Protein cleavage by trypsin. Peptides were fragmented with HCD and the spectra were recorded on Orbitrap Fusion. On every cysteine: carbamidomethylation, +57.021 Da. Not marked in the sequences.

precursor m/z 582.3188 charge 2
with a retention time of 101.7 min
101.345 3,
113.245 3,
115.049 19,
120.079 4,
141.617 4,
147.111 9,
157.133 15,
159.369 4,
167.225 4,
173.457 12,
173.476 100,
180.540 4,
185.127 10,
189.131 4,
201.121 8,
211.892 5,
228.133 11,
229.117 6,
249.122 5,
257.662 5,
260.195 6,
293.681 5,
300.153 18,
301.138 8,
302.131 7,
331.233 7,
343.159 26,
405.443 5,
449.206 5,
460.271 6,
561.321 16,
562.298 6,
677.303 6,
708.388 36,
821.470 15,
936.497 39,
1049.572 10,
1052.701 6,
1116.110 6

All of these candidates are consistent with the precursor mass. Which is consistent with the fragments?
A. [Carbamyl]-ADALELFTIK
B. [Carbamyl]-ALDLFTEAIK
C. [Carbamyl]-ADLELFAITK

The answer is B. Count the b and y ions that match: 4 for A, 12 for B and 5 for C.

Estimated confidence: 85%
Labelled peaks: [(115.049, "b1"), (120.079, "F immonium"), (147.111, "y1"), (157.133, "int(AI-CO)"), (185.127, "int(AI)"), (201.121, "int(LD-CO)"), (228.133, "b2"), (229.117, "int(LD)"), (249.122, "int(FT)"), (260.195, "y2"), (302.131, "int(TEA)"), (331.233, "y3"), (343.159, "b3"), (460.271, "y4"), (561.321, "y5"), (708.388, "y6"), (821.470, "y7"), (936.497, "y8"), (1049.572, "y9")]